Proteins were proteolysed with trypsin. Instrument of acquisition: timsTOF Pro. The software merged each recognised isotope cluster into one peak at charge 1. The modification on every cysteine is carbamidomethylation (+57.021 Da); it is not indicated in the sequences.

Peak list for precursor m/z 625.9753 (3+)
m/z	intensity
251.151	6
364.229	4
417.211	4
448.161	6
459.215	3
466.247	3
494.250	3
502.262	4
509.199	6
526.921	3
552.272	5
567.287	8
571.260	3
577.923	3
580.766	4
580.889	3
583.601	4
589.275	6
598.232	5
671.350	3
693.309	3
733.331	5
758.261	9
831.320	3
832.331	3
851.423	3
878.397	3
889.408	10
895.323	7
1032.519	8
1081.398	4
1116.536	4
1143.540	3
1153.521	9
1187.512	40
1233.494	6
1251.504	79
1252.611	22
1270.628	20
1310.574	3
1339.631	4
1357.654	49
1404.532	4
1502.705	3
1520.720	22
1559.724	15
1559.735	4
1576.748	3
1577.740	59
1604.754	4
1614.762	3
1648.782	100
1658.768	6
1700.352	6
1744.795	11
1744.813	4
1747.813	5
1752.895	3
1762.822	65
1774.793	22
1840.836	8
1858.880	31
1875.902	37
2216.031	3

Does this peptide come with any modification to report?
None.

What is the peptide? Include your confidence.
LNAGYSHTTTEWSRPR
Confidence: almost certain

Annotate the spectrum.
567.29 → y9^2
1032.52 → y8
1116.54 → y9-NH3
1252.61 → y10-H2O
1270.63 → y10
1357.65 → y11
1502.71 → y12-H2O
1520.72 → y12
1559.74 → y13-H2O
1576.75 → a14
1577.74 → y13
1604.75 → b14
1648.78 → y14
1744.81 → y15-H2O
1762.82 → y15
1875.90 → prec

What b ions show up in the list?
b14.

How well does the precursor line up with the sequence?
Calc. m/z 625.9747, error +0.9 ppm.

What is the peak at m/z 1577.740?
Peak m/z 1577.740 -> y13: the last 13 residues (GYSHTTTEWSRPR), charge 1+.

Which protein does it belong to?
WD repeat and HMG-box DNA-binding protein 1 (Wdhd1, P59328), residues 833 to 848.